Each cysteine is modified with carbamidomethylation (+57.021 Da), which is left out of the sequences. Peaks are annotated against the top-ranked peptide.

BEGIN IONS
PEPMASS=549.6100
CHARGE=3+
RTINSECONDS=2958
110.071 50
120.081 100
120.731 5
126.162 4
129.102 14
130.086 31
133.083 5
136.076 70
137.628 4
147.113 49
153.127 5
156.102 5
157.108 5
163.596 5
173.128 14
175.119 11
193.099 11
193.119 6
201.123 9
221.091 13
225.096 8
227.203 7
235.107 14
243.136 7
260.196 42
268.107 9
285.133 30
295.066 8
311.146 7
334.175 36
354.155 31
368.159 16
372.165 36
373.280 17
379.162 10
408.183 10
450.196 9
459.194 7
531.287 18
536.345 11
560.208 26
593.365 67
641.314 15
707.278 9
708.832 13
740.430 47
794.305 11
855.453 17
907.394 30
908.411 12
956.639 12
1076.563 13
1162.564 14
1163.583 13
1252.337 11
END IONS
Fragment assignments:
| m/z | ion |
|---|---|
| 147.11 | y1 +K |
| 260.20 | y2 +I |
| 373.28 | y3 +L |
| 536.35 | y4 +Y |
| 593.37 | y5 +G |
| 740.43 | y6 +F |
| 855.45 | y7 +D |
| 1162.56 | y10 +SGY |
| 201.12 | b2 +LS |
| 907.39 | b8 |
| 129.10 | y1-H2O |
| 130.09 | y1-NH3 |
| 641.31 | y11-H2O++ |
| 173.13 | a2 |
| 221.09 | GY internal |
| 225.10 | HS internal |
| 235.11 | SF internal |
| 285.13 | FH internal |
| 334.18 | GYL internal |
| 354.16 | SFH-H2O internal |
| 368.16 | FGY internal |
| 372.17 | SFH internal |
| 459.19 | SFHS internal |
| 110.07 | imm H |
| 120.08 | imm F |
| 136.08 | imm Y |
Assignment: LSFHSGYDFGYLIK
Match probability: 99%
Monoisotopic mass: 1645.8140 Da
Cleavages seen: 9 of 13
From protein: CCR4-NOT transcription complex subunit 7 (CNOT7, Q9UIV1)
Protein positions: 154-167
Organism: Homo sapiens

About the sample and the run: Organism(s): Homo sapiens. Fragmentation was carried out by HCD.